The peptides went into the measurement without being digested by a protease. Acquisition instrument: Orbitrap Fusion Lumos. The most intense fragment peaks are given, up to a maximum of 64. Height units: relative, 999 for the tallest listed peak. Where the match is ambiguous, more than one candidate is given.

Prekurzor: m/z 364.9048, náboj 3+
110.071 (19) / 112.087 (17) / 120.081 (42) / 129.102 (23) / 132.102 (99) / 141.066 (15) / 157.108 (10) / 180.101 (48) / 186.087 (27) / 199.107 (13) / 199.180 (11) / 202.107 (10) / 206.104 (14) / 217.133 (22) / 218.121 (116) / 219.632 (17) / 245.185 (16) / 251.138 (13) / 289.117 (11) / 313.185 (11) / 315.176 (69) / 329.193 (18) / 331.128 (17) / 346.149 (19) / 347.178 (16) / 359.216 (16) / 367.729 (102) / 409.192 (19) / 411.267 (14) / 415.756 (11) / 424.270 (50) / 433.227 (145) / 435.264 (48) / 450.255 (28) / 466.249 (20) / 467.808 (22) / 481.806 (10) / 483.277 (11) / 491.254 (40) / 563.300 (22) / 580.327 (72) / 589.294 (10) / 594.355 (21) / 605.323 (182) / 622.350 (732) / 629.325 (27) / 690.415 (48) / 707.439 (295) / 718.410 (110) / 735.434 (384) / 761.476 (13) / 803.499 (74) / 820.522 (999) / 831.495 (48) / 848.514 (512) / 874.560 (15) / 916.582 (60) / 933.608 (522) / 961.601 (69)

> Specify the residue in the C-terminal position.
It is leucine or isoleucine (L/I).

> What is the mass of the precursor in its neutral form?
M = (m/z − 1.00728) × 3 = 1091.693 Da.

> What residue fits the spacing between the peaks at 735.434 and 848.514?
A gap of 113.080 fits leucine or isoleucine (L/I), residue mass 113.084.

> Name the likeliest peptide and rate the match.
RATHRLLLL (confident, 99%)

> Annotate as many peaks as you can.
y1 132.102, y2 245.185, b3 329.193, b4 466.249, b5 622.350, b6 735.434, b7 848.514, b8 961.601, b5-NH3 605.323, b6-NH3 718.410, b6-H2O^2+ 359.216, b7-NH3 831.495, b7-H2O^2+ 415.756, a5 594.355, a6 707.439, a7 820.522, a8 933.608, H immonium 110.071, R-NH3 immonium 112.087

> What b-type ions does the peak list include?
b3, b4, b5, b6, b7 and b8.

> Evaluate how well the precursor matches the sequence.
Against the calculated m/z of 364.9049, the error is -0.2 ppm.